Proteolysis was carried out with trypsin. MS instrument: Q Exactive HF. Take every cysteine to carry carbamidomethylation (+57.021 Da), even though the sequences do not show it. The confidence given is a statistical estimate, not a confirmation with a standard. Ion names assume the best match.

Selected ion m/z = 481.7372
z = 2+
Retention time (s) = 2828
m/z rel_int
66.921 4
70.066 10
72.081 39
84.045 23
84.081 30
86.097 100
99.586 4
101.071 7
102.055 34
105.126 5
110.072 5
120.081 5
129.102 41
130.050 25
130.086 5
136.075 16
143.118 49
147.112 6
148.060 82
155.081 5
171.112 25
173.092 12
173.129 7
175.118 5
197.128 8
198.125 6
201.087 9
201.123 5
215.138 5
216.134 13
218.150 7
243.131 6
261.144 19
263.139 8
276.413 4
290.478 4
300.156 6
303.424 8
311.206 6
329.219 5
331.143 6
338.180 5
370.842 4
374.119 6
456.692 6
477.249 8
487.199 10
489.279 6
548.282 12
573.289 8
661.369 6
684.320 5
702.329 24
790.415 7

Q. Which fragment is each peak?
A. y1 +E = 148.060 | y2 +L = 261.144 | b2 +SK = 216.134 | b3 +L = 329.219 | b5 +DE = 573.289 | b6 +E = 702.329 | y1-18 = 130.050 | y2-18 = 243.131 | b2-18 = 198.125 | b3-18 = 311.206 | b6-18 = 684.320 | int(DEE) = 374.119 | int(LDEE) = 487.199 | E-18 immonium = 84.045 | K-17 immonium = 84.081 | L/I immonium = 86.097 | E immonium = 102.055

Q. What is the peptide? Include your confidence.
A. SKLDEELE [confident, 99%]
Another precursor seems to contribute: AVEIAMQAK/2 at m/z 480.76, with y1 = 147.112 | b2 = 171.112 | y2 = 218.150 | b3 = 300.156 | y4 = 477.249 | y5 = 548.282 | y6 = 661.369 | y7 = 790.415